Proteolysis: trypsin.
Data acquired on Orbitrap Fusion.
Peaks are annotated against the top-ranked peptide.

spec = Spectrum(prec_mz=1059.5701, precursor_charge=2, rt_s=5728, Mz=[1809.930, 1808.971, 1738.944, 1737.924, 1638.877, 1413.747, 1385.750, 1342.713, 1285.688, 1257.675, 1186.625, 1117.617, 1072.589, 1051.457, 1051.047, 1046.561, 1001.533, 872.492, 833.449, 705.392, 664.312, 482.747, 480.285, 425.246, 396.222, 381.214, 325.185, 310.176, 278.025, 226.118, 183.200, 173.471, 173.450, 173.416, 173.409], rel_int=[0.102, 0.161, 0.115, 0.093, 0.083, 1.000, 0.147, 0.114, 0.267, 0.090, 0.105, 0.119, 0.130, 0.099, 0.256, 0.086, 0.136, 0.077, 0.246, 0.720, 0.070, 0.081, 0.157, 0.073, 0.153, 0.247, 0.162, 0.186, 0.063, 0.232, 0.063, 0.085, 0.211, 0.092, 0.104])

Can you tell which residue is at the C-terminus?
K, lysine.

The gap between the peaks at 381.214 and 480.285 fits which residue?
The residue matching the gap of 99.071 is valine (V), residue mass 99.068.

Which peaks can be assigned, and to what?
internal-PQ (226.118) | y2 (310.176) | internal-PQV (325.185) | y3 (381.214) | internal-APQV (396.222) | y4 (480.285) | y6 (705.392) | y8 (833.449) | b7 (872.492) | b8 (1001.533) | y10 (1046.561) | precursor-NH3++ (1051.047) | b9 (1072.589) | y11 (1117.617) | b10 (1186.625) | b11 (1285.688) | b12 (1342.713) | a13 (1385.750) | b13 (1413.747) | b15 (1638.877) | b16 (1737.924) | b17 (1808.971)

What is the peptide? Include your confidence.
LLREFNVEANVGAPQVAYK (prob. 0.99)

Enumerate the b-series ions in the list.
b7, b8, b9, b10, b11, b12, b13, b15, b16 and b17.